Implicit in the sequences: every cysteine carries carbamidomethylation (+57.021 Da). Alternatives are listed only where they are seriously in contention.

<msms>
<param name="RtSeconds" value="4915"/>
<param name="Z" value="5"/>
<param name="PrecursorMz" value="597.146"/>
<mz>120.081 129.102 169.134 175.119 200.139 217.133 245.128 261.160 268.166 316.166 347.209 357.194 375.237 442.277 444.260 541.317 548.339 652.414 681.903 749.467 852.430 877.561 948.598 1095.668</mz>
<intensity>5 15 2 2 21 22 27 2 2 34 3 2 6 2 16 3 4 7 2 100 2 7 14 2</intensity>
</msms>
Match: FVSLEGFAQPVAIFLGIPFAKPPLGPLR (0.90)
PTMs: none; Chemical formula: C147H225N33O33; Monoisotopic mass: 2980.6943 Da; Share of listed intensity explained: 92%; Bonds covered: 7 of 27; Protein match: Liver carboxylesterase 1 (CES1, P23141); Protein's organism: Homo sapiens; Observed mass: 2980.694 Da; Stretches of unproven order: F1-P18, P23-L24, G25-L27
Explained peaks:
* 120.08 = immonium F
* 175.12 = y1
* 200.14 = internal AK
* 217.13 = internal PF-28
* 245.13 = internal PF
* 261.16 = internal IF
* 268.17 = internal PVA
* 316.17 = b3-18
* 347.21 = internal FAK
* 375.24 = y7^2
* 442.28 = y4
* 444.26 = internal PFAK
* 541.32 = internal PFAKP
* 548.34 = y10^2
* 652.41 = y6
* 749.47 = y7
* 877.56 = y8
* 948.60 = y9
* 1095.67 = y10

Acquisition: The sample material stems from Homo sapiens. Digestion enzyme: trypsin. Fragmentation by HCD.